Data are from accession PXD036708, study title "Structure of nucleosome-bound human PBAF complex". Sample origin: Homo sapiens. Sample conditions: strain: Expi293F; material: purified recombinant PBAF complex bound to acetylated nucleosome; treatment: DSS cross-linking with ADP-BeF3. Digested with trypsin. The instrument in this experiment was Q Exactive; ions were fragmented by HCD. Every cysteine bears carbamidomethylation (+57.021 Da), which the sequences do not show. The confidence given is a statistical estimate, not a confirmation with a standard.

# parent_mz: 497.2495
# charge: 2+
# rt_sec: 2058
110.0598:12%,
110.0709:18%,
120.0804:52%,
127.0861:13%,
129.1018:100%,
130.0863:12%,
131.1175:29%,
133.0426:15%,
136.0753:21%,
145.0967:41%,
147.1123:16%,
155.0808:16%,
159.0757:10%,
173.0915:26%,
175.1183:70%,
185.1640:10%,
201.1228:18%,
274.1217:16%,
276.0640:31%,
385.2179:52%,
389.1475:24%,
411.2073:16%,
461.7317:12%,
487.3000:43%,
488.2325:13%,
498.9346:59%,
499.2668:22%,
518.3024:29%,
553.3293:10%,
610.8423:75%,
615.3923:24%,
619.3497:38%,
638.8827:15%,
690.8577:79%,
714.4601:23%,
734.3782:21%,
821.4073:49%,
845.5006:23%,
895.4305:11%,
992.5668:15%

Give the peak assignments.
175.1183 (y1) | 518.3024 (y5) | 619.3497 (y6) | 734.3782 (y7) | 821.4073 (y8) | 411.2073 (y8^2+) | 461.7317 (y9^2+) | 173.0915 (b2) | 155.0808 (b2-18) | 145.0967 (a2)

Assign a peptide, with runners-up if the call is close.
ATSDTGSAKR
Match probability: 0.99